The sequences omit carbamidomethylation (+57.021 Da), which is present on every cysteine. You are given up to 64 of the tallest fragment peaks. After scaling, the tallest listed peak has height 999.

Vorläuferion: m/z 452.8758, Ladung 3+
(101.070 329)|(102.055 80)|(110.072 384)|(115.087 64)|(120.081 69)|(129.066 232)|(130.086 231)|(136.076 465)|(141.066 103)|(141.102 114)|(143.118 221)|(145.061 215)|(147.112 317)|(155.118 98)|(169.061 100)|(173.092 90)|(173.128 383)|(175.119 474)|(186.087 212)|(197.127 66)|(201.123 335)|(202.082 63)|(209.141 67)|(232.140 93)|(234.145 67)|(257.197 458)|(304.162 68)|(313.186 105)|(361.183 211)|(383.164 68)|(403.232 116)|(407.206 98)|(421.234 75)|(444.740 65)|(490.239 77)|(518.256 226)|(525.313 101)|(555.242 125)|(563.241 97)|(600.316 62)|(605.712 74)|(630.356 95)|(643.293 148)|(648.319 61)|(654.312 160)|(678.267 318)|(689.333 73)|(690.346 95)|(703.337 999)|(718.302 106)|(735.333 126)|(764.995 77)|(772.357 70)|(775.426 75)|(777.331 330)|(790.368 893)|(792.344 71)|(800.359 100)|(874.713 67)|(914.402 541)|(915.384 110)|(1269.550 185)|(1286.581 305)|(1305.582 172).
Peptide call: AGNSLHVDSDEGR, 99%
PTMs: none
Calculated monoisotopic mass: 1355.6066 Da
Mass error: -0.7 ppm
Explained intensity: 27%
Cleavages seen: 9 of 12
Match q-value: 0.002
Source protein: Uncharacterized protein, isoform B (Dmel\CG9313, A0A0B4LG18)
Organism: Drosophila melanogaster
Observed mass: 1355.606 Da
Order taken from the database: N3-L5, S9-D10
Fragment ions:
(101.070 329) [a2+]|(102.055 80) [Imm-E]|(110.072 384) [Imm-H]|(115.087 64) [?]|(120.081 69) [?]|(129.066 232) [b2+]|(130.086 231) [?]|(136.076 465) [?]|(141.066 103) [?]|(141.102 114) [?]|(143.118 221) [?]|(145.061 215) [?]|(147.112 317) [?]|(155.118 98) [?]|(169.061 100) [?]|(173.092 90) [?]|(173.128 383) [?]|(175.119 474) [y1+]|(186.087 212) [?]|(197.127 66) [?]|(201.123 335) [?]|(202.082 63) [?]|(209.141 67) [?]|(232.140 93) [y2+]|(234.145 67) [?]|(257.197 458) [?]|(304.162 68) [?]|(313.186 105) [?]|(361.183 211) [y3+]|(383.164 68) [?]|(403.232 116) [?]|(407.206 98) [?]|(421.234 75) [?]|(444.740 65) [?]|(490.239 77) [?]|(518.256 226) [?]|(525.313 101) [?]|(555.242 125) [?]|(563.241 97) [y5+]|(600.316 62) [?]|(605.712 74) [?]|(630.356 95) [?]|(643.293 148) [y12++]|(648.319 61) [?]|(654.312 160) [?]|(678.267 318) [y6+]|(689.333 73) [?]|(690.346 95) [?]|(703.337 999) [?]|(718.302 106) [?]|(735.333 126) [?]|(764.995 77) [?]|(772.357 70) [?]|(775.426 75) [?]|(777.331 330) [y7+]|(790.368 893) [?]|(792.344 71) [?]|(800.359 100) [?]|(874.713 67) [?]|(914.402 541) [y8+]|(915.384 110) [?]|(1269.550 185) [?]|(1286.581 305) [?]|(1305.582 172) [?].

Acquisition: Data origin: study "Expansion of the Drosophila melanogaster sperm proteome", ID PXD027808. Organism(s): Drosophila melanogaster. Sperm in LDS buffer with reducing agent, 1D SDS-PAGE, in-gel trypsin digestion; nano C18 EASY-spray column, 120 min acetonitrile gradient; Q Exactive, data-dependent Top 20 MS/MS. Sample conditions: strain: w1118; material: sperm from seminal vesicles; time: 7 days old; medium: cornmeal medium. Digestion enzyme: trypsin. Instrument: Q Exactive.